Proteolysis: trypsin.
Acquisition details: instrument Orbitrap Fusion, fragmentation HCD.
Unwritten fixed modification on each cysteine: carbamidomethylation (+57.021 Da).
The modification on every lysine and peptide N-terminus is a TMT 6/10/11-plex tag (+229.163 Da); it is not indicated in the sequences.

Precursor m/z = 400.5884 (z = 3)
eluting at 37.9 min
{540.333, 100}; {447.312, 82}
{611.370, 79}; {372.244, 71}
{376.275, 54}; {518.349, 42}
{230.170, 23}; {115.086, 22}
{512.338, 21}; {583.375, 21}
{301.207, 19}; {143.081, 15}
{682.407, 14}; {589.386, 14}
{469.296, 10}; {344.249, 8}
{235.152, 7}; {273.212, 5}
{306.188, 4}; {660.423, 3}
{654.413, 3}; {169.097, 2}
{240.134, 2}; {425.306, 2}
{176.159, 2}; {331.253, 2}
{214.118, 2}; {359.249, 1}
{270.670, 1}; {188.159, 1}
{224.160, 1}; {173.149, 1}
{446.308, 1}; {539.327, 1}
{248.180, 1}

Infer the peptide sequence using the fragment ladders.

With m/z 400.5884 and charge 3+, the precursor has a neutral mass of 1198.743 Da.

y ions read from the C-terminal end; the starting point is water plus a proton (19.018):
y1 376.275: +357.257 = K(+229.16)
y2 447.312: +71.037 = A
y3 518.349: +71.037 = A
y4 589.386: +71.037 = A
y5 660.423: +71.037 = A
From: last y ion; to: whole peptide (MH+); difference: 539.33 = unidentified residues

Reading the b ions from the N-terminus, with a proton (1.007) as the start:
b1 301.207: +300.200 = A with the terminal +229.16
b2 372.244: +71.037 = A
b3 469.296: +97.052 = P
b4 540.333: +71.037 = A
b5 611.370: +71.037 = A
b6 682.407: +71.037 = A
Step from the last b ion to MH+ less water: 499.33 = unidentified residues

AAPAAAAAK is the matched peptide, and its calculated mass is 1198.744 Da.

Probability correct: 99%
Identified fragments: 540.333: b4 | 447.312: y2 | 611.370: b5 | 372.244: b2 | 376.275: y1 | 518.349: y3 | 230.170: whole tag | 115.086: int(AA-CO) | 512.338: a4 | 583.375: a5 | 301.207: b1 | 143.081: int(AA) | 682.407: b6 | 589.386: y4 | 469.296: b3 | 344.249: a2 | 273.212: a1 | 660.423: y5 | 654.413: a6 | 169.097: int(AP) | 240.134: int(APA) | 214.118: int(AAA) | 359.249: y1-NH3 | 224.160: y2++